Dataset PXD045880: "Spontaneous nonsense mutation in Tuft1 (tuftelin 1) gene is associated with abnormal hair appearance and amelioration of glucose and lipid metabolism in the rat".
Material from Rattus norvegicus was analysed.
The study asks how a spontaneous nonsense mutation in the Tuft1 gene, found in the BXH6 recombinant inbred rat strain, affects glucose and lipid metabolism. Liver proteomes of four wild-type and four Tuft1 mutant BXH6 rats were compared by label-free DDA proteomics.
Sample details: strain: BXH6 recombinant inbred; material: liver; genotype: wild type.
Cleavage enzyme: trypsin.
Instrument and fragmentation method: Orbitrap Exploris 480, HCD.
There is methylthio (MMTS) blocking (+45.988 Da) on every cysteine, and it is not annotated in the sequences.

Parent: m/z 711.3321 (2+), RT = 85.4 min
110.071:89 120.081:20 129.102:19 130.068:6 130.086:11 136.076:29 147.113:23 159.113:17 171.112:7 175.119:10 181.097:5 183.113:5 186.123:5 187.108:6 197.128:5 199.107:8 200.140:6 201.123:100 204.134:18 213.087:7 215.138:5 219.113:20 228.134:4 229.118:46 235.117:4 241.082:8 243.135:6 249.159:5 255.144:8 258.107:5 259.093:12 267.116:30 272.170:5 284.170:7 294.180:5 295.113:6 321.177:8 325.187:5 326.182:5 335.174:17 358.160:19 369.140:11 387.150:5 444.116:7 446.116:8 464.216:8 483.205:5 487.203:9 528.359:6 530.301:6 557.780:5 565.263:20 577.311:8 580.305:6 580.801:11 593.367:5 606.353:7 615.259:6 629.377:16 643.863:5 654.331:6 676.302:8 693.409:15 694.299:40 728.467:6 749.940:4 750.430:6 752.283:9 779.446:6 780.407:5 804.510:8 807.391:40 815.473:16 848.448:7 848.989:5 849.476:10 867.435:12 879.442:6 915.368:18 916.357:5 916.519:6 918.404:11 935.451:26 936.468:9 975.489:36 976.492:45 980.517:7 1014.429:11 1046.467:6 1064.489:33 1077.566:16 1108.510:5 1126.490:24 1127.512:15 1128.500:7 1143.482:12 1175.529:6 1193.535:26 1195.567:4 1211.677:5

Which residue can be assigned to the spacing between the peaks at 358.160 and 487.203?
The distance between the peaks is 129.043, which fits the residue mass of glutamate (E), 129.043.

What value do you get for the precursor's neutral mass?
1420.650 Da, obtained as 2 × (m/z − 1.00728).

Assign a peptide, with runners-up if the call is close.
DLEEQIETEMGK (confidence 0.99)

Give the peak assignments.
129.102 -> y1-H2O, 130.086 -> y1-NH3, 147.113 -> y1, 186.123 -> y2-H2O, 187.108 -> y2-NH3, 201.123 -> a2, 204.134 -> y2, 229.118 -> b2, 335.174 -> y3, 358.160 -> b3, 369.140 -> internal EEQ-H2O, 387.150 -> internal EEQ, 464.216 -> y4, 487.203 -> b4, 565.263 -> y5, 615.259 -> b5, 676.302 -> y6-H2O, 807.391 -> y7, 935.451 -> y8, 1064.489 -> y9, 1175.529 -> y10-H2O, 1193.535 -> y10

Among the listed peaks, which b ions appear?
b2, b3, b4 and b5.

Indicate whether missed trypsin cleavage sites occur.
It has none.

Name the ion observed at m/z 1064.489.
The ion observed at m/z 1064.489 is y9. It represents the last 9 residues (EQIETEMGK), charge 1+.

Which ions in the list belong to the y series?
y1, y2, y3, y4, y5, y7, y8, y9 and y10.